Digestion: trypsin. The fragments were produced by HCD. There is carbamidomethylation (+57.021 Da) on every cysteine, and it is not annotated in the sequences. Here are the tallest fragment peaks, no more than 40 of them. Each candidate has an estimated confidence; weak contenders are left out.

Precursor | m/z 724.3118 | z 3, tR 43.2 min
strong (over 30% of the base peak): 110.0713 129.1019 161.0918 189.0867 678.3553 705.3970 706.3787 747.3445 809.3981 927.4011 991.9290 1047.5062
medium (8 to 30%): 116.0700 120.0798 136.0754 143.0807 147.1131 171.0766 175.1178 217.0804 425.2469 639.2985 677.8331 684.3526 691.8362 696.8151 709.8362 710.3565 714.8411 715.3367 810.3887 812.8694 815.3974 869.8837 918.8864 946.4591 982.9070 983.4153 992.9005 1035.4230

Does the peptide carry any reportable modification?
The answer is no.

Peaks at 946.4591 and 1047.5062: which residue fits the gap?
Here the gap is 101.0471, a match for threonine (T) with its residue mass of 101.0477.

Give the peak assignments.
| m/z | ion |
|---|---|
| 110.0713 | imm H |
| 129.1019 | y1-H2O |
| 136.0754 | imm Y |
| 147.1131 | y1 |
| 161.0918 | a2 |
| 171.0766 | b2-H2O |
| 189.0867 | b2 |
| 217.0804 | int SE |
| 639.2985 | y10²⁺ |
| 678.3553 | y5 |
| 696.8151 | y11²⁺ |
| 747.3445 | y12²⁺ |
| 809.3981 | y6 |
| 812.8694 | y13²⁺ |
| 869.8837 | y14²⁺ |
| 918.8864 | y15-NH3²⁺ |
| 927.4011 | y15²⁺ |
| 946.4591 | y7 |
| 982.9070 | y16-H2O²⁺ |
| 983.4153 | y16-NH3²⁺ |
| 991.9290 | y16²⁺ |
| 1035.4230 | y17²⁺ |
| 1047.5062 | y8 |

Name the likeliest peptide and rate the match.
TSEDNMTDMVTHMPDRYK - 0.99